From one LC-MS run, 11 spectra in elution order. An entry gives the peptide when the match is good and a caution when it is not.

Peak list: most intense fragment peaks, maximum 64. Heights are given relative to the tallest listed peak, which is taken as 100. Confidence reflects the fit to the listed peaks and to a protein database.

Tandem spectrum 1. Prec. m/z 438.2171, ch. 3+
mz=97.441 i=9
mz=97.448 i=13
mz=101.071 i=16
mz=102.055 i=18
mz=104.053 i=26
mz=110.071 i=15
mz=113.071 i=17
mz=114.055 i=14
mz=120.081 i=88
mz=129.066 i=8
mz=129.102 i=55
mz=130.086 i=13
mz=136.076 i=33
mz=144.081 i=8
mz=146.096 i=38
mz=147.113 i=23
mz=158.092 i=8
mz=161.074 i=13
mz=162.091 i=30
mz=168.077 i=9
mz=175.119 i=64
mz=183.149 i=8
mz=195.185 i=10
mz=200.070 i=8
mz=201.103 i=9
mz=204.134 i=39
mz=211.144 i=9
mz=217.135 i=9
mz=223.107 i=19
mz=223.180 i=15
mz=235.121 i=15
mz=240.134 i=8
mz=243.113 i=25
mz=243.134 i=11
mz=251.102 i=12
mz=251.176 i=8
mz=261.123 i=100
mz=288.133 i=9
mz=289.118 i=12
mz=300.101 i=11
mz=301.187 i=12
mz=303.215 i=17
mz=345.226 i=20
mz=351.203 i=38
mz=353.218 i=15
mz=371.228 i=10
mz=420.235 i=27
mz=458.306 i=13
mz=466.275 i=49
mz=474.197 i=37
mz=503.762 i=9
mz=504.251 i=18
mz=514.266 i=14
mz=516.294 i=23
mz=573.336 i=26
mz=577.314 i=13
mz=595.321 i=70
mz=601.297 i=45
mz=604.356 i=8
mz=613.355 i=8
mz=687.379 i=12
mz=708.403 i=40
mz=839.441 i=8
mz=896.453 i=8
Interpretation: (+26)-DFQGMLEYKR, probability 90%
Modified residues: an acetaldehyde adduct on the N-terminus | Order not shown by the fragments: D1-F2, Q3-G4
Peaks accounted for: 175.119 = y1+ | 303.215 = y2+ | 466.275 = y3+ | 595.321 = y4+ | 708.403 = y5+ | 839.441 = y6+ | 289.118 = b2+ | 474.197 = b4+ | 158.092 = y1-NH3+ | 503.762 = y8-H2O++ | 504.251 = y8-NH3++ | 114.055 = a1+ | 261.123 = a2+ | 243.134 = int LE | 101.071 = Imm-Q | 102.055 = Imm-E | 104.053 = Imm-M | 120.081 = Imm-F | 136.076 = Imm-Y

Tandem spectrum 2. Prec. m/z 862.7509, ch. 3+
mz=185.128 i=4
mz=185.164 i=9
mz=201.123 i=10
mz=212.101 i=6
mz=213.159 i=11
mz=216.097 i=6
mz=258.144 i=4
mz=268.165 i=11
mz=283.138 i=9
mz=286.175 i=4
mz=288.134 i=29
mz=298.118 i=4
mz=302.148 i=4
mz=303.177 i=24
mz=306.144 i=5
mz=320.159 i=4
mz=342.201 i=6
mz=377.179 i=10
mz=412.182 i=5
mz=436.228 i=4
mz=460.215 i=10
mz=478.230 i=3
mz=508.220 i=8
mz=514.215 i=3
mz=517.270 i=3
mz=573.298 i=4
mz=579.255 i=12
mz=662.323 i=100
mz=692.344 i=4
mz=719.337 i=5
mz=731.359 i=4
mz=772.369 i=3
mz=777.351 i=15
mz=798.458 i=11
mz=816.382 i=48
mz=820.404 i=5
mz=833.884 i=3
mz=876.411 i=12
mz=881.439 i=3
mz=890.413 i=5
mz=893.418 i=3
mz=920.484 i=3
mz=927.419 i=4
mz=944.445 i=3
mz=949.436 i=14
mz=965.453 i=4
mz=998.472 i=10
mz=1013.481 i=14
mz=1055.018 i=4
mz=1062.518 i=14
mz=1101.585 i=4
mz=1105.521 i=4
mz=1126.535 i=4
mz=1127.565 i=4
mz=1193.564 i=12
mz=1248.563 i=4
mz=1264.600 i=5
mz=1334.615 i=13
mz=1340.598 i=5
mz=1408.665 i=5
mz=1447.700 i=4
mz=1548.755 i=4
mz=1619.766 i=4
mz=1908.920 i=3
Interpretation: unassigned

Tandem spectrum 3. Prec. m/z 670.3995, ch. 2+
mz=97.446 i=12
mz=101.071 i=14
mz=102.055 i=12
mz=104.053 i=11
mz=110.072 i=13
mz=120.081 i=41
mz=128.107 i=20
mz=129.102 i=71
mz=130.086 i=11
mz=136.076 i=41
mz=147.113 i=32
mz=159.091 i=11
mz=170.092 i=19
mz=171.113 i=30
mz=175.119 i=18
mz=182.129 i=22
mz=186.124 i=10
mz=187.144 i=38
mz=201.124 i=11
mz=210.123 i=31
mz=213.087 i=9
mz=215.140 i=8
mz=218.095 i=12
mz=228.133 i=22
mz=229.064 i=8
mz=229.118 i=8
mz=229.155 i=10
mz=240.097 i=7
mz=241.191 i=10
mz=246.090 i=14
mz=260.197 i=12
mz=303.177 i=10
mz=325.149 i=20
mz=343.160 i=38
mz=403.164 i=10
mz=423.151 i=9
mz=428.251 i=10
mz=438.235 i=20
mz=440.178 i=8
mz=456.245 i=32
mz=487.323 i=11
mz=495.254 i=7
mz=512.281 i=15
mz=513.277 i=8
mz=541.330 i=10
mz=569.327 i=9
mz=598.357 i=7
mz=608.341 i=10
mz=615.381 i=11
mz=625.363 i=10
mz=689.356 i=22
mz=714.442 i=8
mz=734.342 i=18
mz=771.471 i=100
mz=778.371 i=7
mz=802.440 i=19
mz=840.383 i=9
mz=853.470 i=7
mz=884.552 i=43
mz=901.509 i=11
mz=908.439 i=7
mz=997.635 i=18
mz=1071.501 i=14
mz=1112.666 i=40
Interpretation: (ac)-GKDLIGVQNLLK, probability 75% / GK(ac)DLIGVQNLLK, probability 10%
Peaks accounted for, assuming the first: 147.113 = y1+ | 260.197 = y2+ | 487.323 = y4+ | 615.381 = y5+ | 714.442 = y6+ | 771.471 = y7+ | 884.552 = y8+ | 997.635 = y9+ | 1112.666 = y10+ | 228.133 = b2+ | 343.160 = b3+ | 456.245 = b4+ | 569.327 = b5+ | 853.470 = b8+ | 129.102 = y1-H2O+ | 130.086 = y1-NH3+ | 598.357 = y5-NH3+ | 210.123 = b2-H2O+ | 325.149 = b3-H2O+ | 438.235 = b4-H2O+ | 608.341 = b6-H2O+ | 428.251 = a4+ | 541.330 = a5+ | 171.113 = int IG | 201.124 = int DL-CO | 229.118 = int DL | 101.071 = Imm-Q

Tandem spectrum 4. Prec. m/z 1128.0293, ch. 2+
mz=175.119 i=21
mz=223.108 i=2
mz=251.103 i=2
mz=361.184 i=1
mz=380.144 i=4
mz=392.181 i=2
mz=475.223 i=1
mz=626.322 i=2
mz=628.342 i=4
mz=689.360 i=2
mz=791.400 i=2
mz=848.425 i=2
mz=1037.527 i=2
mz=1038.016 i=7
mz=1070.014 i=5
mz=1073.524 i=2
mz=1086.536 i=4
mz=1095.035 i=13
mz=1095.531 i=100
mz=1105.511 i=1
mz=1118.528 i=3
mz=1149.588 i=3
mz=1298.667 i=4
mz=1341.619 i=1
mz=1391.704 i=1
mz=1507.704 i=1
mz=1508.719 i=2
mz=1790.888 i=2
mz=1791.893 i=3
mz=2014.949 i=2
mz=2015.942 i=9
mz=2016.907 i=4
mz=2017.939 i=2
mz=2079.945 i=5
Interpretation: DLYANT(-h2o)VLSGGTTMYPDIADR, probability 15% / DLYANTVLS(-h2o)GGTTMYPDIADR, probability 5% / DLYANTVLSGGT(-h2o)TMYPDIADR, probability 5% / DLYANTVLSGGTT(-h2o)MYPDIADR, probability 5% / something else, probability 70%
Peaks accounted for, assuming the first: 175.119 = y1+ | 361.184 = y3+ | 392.181 = b3+ | 1073.524 = b11+

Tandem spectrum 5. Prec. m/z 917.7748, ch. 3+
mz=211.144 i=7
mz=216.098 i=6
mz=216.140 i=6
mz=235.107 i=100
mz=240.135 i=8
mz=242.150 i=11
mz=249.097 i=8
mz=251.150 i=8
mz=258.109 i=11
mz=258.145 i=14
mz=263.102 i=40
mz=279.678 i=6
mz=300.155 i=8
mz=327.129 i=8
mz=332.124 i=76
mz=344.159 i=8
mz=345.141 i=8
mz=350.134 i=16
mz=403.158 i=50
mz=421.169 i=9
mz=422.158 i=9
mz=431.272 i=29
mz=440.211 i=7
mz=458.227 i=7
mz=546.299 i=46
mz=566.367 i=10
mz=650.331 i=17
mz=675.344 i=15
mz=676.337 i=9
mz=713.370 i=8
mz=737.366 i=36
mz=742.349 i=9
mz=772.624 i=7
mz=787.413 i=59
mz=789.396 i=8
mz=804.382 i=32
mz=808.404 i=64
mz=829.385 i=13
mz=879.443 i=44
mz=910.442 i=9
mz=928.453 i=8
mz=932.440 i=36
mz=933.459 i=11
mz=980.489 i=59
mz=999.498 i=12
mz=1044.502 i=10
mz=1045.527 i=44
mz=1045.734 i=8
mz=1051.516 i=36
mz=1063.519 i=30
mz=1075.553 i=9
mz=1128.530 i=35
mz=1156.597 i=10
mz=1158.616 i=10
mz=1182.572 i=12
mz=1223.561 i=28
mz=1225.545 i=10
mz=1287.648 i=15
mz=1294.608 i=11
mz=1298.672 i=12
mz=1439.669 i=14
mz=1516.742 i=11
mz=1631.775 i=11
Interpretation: EKLC(cam)YVALGFEQEMATAASSSSLEK with an M+2 precursor, probability 90%
Modified residues: carbamidomethylation on C4 | Order not shown by the fragments: E1-K2, L3-E11, Q12-E13, S20-K25
Peaks accounted for: 650.331 = y6+ | 737.366 = y7+ | 808.404 = y8+ | 879.443 = y9+ | 980.489 = y10+ | 1051.516 = y11+ | 1182.572 = y12+ | 1439.669 = y14+ | 258.145 = b2+ | 240.135 = b2-H2O+ | 1128.530 = b21-H2O++ | 242.150 = int ALG

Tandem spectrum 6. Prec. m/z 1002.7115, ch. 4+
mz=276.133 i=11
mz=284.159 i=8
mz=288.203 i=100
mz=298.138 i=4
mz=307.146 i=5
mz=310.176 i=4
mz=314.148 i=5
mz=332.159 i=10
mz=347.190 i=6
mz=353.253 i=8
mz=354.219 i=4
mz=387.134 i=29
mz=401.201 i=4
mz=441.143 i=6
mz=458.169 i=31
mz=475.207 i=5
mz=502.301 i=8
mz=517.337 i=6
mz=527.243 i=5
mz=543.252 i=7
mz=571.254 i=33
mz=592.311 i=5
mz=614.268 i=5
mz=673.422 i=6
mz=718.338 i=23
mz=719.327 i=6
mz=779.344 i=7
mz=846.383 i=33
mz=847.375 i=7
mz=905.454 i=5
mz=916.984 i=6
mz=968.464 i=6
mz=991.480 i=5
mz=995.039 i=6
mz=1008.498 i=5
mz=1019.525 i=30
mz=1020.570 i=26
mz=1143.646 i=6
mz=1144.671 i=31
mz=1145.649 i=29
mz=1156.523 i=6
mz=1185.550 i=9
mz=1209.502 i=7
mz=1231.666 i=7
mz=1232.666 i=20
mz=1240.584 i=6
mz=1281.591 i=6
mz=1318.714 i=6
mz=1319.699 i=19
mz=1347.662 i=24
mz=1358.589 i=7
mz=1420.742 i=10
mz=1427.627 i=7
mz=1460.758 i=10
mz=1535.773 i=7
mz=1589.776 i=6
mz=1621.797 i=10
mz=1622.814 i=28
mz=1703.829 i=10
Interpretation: C(cam)PEALFQPSFLGMESC(cam)GIHETTFNSIM(ox)KC(cam)DVDIR with an M+2 precursor, probability 85% / C(cam)PEALFQPSFLGM(ox)ESC(cam)GIHETTFNSIMKC(cam)DVDIR with an M+2 precursor, probability 5%
Modified residues: carbamidomethylation on C1, carbamidomethylation on C16, oxidation on M27 and carbamidomethylation on C29 | Order not shown by the fragments: C1-E3, F6-Q7, P8-L11, M13-S15, C16-M27, K28-D30, V31-D32, I33-R34
Peaks accounted for, assuming the first: 288.203 = y2+ | 502.301 = y4+ | 905.454 = y7+ | 1156.523 = y19++ | 1358.589 = y23++ | 387.134 = b3+ | 458.169 = b4+ | 571.254 = b5+ | 846.383 = b7+ | 1347.662 = b12+ | 298.138 = int PEA | 314.148 = int PSF-H2O | 332.159 = int PSF

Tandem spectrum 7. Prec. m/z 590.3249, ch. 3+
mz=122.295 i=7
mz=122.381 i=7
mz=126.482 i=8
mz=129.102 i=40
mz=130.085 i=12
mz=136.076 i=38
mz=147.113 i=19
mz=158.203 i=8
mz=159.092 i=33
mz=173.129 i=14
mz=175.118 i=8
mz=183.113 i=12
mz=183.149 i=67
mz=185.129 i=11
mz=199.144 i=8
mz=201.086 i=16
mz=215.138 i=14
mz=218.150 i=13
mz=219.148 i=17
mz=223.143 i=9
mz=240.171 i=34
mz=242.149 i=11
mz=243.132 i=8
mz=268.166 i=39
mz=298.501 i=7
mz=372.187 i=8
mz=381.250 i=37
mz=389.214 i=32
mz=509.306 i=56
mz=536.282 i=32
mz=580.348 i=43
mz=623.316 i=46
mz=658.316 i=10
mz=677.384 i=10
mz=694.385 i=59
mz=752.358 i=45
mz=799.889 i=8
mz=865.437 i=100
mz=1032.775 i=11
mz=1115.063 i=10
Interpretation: (+26)-QLLQANPILESFGNAK, probability 90%
Modified residues: an acetaldehyde adduct on the N-terminus | Order not shown by the fragments: Q1-L2, P7-I8, G13-N14
Peaks accounted for: 147.113 = y1+ | 218.150 = y2+ | 389.214 = y4+ | 536.282 = y5+ | 623.316 = y6+ | 752.358 = y7+ | 865.437 = y8+ | 268.166 = b2+ | 381.250 = b3+ | 509.306 = b4+ | 580.348 = b5+ | 694.385 = b6+ | 129.102 = y1-H2O+ | 130.085 = y1-NH3+ | 372.187 = y4-NH3+ | 240.171 = a2+ | 215.138 = int LE-CO | 242.149 = int LQ | 243.132 = int LE

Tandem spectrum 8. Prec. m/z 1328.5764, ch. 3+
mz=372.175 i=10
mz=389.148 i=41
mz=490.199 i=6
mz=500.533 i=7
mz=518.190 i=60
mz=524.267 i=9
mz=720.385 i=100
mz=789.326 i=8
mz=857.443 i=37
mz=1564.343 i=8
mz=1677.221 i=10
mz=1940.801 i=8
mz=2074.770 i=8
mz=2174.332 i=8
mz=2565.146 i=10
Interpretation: C(cam)VEELPEWNFDGSSTFQSEGSNSNM(ox)YLHPVAMFR with an M+2 precursor, probability 30% / C(cam)VEELPEW(ox)NFDGSSTFQSEGSNSNMYLHPVAMFR with an M+2 precursor, probability 5% / C(cam)VEELPEWNFDGSSTFQSEGSNSN(deam)M(ox)YLHPVAMFR with an M+1 precursor, probability 5% / C(cam)VEELPEWN(deam)FDGSSTFQSEGSNSNM(ox)YLHPVAMFR with an M+1 precursor, probability 5% / something else, probability 55%
Peaks accounted for, assuming the first: 524.267 = y4+ | 720.385 = y6+ | 857.443 = y7+ | 389.148 = b3+ | 518.190 = b4+ | 490.199 = a4+ | 372.175 = int EEL

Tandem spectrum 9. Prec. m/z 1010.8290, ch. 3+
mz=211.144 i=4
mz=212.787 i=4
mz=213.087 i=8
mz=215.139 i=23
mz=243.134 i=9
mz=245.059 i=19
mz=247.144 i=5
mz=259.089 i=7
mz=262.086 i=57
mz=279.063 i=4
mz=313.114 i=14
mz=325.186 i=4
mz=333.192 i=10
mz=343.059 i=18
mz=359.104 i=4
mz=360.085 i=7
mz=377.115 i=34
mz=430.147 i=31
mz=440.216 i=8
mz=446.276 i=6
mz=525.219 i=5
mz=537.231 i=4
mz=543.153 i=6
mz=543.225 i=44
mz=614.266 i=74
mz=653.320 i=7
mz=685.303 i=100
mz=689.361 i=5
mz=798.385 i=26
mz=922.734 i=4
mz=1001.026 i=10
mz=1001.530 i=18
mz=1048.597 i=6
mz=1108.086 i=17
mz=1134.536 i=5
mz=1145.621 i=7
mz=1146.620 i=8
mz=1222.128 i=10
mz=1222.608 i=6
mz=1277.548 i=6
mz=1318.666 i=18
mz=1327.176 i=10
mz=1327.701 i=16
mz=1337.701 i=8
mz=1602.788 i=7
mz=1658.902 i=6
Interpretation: NM(ox)DPLNDN(deam)VATLLHQSSDRFVAELWK, probability 45% / NM(ox)DPLNDNVATLLHQ(deam)SSDRFVAELWK, probability 20% / NM(ox)DPLNDNVATLLHQSSDRFVAELWK with an M+1 precursor, probability 5% / something else, probability 30%
Peaks accounted for, assuming the first: 333.192 = y2+ | 446.276 = y3+ | 1048.597 = y8+ | 1337.701 = y11+ | 1602.788 = y13+ | 1001.026 = y17++ | 1108.086 = y19++ | 1222.608 = y21++ | 1327.701 = y23++ | 262.086 = b2+ | 377.115 = b3+ | 1145.621 = y9-H2O+ | 1318.666 = y23-H2O++ | 245.059 = b2-NH3+ | 313.114 = b3-CH4SO+ | 359.104 = b3-H2O+ | 360.085 = b3-NH3+ | 1134.536 = b20-H2O++ | 325.186 = int PLN | 440.216 = int DPLN | 1001.530 = y17++ iso1 | 1146.620 = y9-H2O+ iso1

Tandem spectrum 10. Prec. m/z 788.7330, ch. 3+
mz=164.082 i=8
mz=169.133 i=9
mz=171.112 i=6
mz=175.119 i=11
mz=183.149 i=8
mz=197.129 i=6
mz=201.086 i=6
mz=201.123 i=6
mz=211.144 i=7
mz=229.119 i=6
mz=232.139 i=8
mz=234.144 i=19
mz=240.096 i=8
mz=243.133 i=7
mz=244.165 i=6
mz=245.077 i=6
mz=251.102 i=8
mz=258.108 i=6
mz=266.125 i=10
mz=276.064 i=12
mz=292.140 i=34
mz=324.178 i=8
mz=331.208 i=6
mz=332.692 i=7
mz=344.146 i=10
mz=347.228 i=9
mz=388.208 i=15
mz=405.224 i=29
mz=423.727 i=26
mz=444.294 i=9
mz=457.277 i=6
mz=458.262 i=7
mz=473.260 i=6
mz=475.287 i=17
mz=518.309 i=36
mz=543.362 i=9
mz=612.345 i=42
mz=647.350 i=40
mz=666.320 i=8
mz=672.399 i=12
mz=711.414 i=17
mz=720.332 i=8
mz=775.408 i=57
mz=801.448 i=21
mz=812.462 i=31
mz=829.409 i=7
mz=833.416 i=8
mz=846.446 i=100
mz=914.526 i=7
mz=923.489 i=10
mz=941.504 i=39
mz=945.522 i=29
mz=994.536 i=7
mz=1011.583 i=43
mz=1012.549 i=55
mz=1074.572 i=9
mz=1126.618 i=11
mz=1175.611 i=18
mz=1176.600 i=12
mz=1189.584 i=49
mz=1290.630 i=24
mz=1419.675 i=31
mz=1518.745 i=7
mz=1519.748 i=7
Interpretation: (+26)-HQILEQAVEDYAETVHQLSK, probability 90%
Modified residues: an acetaldehyde adduct on the N-terminus | Order not shown by the fragments: S19-K20
Peaks accounted for: 234.144 = y2+ | 347.228 = y3+ | 475.287 = y4+ | 612.345 = y5+ | 711.414 = y6+ | 812.462 = y7+ | 941.504 = y8+ | 1012.549 = y9+ | 1175.611 = y10+ | 1290.630 = y11+ | 1419.675 = y12+ | 1518.745 = y13+ | 164.082 = b1+ | 292.140 = b2+ | 405.224 = b3+ | 518.309 = b4+ | 647.350 = b5+ | 324.178 = b5++ | 775.408 = b6+ | 388.208 = b6++ | 846.446 = b7+ | 423.727 = b7++ | 945.522 = b8+ | 473.260 = b8++ | 1189.584 = b10+ | 457.277 = y4-H2O+ | 458.262 = y4-NH3+ | 923.489 = y8-H2O+ | 994.536 = y9-H2O+ | 171.112 = int AV | 201.086 = int AE | 201.123 = int TV | 229.119 = int VE | 240.096 = int EQ-H2O | 243.133 = int LE | 245.077 = int ED | 258.108 = int EQ | 266.125 = int HQ | 344.146 = int VED | 1519.748 = y13+ iso1

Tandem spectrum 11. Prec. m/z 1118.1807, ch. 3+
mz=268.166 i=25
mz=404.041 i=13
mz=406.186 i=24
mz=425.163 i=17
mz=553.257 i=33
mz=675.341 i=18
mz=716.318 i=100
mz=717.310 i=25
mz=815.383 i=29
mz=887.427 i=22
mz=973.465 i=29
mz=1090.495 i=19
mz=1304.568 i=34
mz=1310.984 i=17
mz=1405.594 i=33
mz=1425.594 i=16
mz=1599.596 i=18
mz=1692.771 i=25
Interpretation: ATLTADTSSSTAYM(ox)QLSSLTSEDSAVYFC(cam)AR with an M+2 precursor, probability 90%
Modified residues: oxidation on M14 and carbamidomethylation on C29 | Order not shown by the fragments: A1-L16, S17-L19, S21-D23, S24-A25, C29-R31
Peaks accounted for: 406.186 = y3+ | 553.257 = y4+ | 716.318 = y5+ | 815.383 = y6+ | 973.465 = y8+ | 1304.568 = y11+ | 1405.594 = y12+ | 1692.771 = y15+ | 268.166 = b3-H2O+

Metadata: organism=Mus musculus. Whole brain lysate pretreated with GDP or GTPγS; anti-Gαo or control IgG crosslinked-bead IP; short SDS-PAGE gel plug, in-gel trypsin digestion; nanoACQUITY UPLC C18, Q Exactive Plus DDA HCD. Experimental condition: material: whole brain lysate immunoprecipitate; treatment: control IgG IP; extract: gel plug in-gel tryptic digest. Protease used: trypsin. The peptide ions were fragmented by HCD; the mass spectrometer was Q Exactive Plus.